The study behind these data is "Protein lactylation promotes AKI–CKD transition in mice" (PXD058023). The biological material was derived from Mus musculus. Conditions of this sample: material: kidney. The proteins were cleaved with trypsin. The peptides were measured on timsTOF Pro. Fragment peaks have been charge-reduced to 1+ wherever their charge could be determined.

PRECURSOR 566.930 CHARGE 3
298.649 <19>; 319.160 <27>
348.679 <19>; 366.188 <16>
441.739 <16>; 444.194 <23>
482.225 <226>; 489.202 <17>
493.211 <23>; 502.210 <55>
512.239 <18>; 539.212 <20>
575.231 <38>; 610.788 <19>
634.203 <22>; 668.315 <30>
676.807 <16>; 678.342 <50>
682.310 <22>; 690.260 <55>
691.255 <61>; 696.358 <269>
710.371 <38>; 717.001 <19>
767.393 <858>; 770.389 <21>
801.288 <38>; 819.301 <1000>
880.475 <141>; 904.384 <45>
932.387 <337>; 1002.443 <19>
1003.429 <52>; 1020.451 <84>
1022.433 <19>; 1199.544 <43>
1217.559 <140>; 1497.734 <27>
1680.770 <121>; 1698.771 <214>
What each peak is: {"319.160": "y3", "348.679": "y5++", "482.225": "y4", "493.211": "b9-H2O++", "502.210": "b9++", "575.231": "b5", "678.342": "y5-H2O", "690.260": "b6", "696.358": "y5", "767.393": "y6", "801.288": "b7-H2O", "819.301": "b7", "880.475": "y7", "932.387": "b8", "1003.429": "b9", "1199.544": "b10-H2O", "1217.559": "b10", "1698.771": "prec"}
Best match: KDDTDDEIAK(hib)YDGK (0.90)
Mods: hydroxyisobutyrylation on K10; Theoretical neutral mass: 1697.7632 Da; Bonds covered: 7 of 13; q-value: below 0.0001; Protein's organism: Mus musculus; Order not fixed by the main ion series: K1-D5, D12-K14